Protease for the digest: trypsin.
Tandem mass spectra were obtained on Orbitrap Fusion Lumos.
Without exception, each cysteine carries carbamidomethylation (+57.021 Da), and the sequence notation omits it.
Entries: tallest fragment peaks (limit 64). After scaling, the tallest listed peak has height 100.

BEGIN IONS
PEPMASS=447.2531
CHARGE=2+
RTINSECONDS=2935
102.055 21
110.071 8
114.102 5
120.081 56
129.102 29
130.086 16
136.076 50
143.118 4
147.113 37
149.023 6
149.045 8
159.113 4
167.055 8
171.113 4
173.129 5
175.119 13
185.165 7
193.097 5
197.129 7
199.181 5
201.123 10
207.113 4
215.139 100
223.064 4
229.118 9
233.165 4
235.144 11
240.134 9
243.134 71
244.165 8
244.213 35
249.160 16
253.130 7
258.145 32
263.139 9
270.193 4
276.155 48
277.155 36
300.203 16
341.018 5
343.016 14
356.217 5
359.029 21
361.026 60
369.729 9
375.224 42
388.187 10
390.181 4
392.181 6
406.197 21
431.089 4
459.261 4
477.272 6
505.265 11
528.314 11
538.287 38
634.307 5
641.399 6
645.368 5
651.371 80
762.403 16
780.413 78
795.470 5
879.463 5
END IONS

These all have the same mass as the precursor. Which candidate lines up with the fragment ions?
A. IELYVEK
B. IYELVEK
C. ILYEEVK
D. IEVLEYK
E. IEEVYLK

Answer: A (IELYVEK). Series b and y, matched ions: 8 for A, 6 for B, 3 for C, 4 for D and 5 for E.

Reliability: almost certain, 99%
Marked peaks:
mz,ion
102.055,immonium E
129.102,y_1-H2O
130.086,y_1-NH3
136.076,immonium Y
147.113,y_1
201.123,int. VE-CO
215.139,a_2
229.118,int. VE
235.144,int. YV-CO
243.134,b_2
249.160,int. LY-CO
258.145,y_2-H2O
263.139,int. YV
276.155,y_2
277.155,int. LY
356.217,b_3
375.224,y_3
388.187,int. ELY-H2O
392.181,int. YVE
406.197,int. ELY
505.265,int. ELYV
538.287,y_4
651.371,y_5
762.403,y_6-H2O
780.413,y_6